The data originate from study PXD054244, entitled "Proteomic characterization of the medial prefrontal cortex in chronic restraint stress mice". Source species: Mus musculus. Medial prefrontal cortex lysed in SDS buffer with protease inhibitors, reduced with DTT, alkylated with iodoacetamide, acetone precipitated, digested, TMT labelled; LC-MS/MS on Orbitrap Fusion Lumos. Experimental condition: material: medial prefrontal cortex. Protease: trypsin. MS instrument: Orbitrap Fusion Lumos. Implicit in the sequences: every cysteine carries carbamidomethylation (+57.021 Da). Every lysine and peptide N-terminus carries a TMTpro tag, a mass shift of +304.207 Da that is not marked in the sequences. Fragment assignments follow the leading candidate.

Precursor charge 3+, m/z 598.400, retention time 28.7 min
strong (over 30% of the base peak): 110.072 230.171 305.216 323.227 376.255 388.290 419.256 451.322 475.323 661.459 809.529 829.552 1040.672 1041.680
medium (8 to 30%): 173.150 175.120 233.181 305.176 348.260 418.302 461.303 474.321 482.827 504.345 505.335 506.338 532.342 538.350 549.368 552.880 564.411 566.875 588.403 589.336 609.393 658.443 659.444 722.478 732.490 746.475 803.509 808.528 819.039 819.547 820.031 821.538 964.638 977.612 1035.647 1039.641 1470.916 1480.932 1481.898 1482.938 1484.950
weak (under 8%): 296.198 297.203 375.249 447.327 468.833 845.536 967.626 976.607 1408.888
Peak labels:
m/z 305.216: cleaved tag
m/z 419.256: b1
m/z 451.322: y1
m/z 474.321: b3-17^2
m/z 482.827: b3^2
m/z 504.345: a2
m/z 532.342: b2
m/z 564.411: y2
m/z 566.875: b5^2
m/z 661.459: y3
m/z 732.490: y4
m/z 829.552: y5
m/z 964.638: b3
Assignment: NLKPAPIK, probability 99%
Chemical formula: C65[13C]21H148N14[15N]6O19
Monoisotopic mass: 1792.1756 Da
Share of listed intensity explained: 31%
Bond coverage: 7 of 7
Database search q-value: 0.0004
Source protein: Pregnancy zone protein (Pzp, Q61838)
Protein's organism: Mus musculus
Neutral mass: 1792.178 Da
Order not shown by the fragments: none